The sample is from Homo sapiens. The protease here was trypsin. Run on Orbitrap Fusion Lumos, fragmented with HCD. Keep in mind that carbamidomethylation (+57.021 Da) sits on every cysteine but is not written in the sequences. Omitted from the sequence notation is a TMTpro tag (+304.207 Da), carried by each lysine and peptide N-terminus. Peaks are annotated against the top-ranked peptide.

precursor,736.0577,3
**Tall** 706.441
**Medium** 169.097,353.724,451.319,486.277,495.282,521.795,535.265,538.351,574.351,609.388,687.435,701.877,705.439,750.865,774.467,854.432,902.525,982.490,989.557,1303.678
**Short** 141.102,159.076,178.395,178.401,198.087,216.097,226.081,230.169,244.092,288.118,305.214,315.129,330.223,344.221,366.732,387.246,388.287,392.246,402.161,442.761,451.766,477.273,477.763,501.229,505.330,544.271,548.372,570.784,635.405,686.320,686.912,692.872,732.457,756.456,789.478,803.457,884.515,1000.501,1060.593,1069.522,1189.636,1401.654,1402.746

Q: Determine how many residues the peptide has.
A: 15 residues long.

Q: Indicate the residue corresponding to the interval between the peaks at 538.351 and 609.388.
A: Between the peaks lies a gap of 71.037, matching alanine (A), for which the residue mass is 71.037.

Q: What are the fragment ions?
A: y1 451.319, y2 538.351, y3 609.388, y4 706.441, y4++ 353.724, b1 392.246, b2 505.330, b6 1000.501, b10 1401.654, y6-NH3++ 451.766, b3-H3PO4 574.351, b4-H3PO4 687.435, b5-H3PO4 774.467, b5-H2O 854.432, b6-H3PO4 902.525, b6-H2O 982.490, b7-H3PO4 989.557, b7-H2O 1069.522, b8-H3PO4 1060.593, b9-H3PO4 1189.636, b10-H3PO4 1303.678, b11-H3PO4 1402.746, int. PA-CO 141.102, int. SA 159.076, int. PA 169.097, int. SQ-H2O 198.087, int. SQ 216.097, int. EN-H2O 226.081, int. EN 244.092, int. SAE 288.118, int. AEN 315.129, int. SAEN 402.161, whole tag 305.214

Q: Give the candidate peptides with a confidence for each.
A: SIS(ph)LSQSAENVPASK
How sure: secure, 98%

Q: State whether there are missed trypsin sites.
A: Missed sites: 0.

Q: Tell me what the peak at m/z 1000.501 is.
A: Peak m/z 1000.501 -> b6: the first 6 residues (SISLSQ), charge 1+.

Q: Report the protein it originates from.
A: Guanine nucleotide exchange factor subunit RIC1 (RIC1, Q4ADV7), residues 1015 to 1029.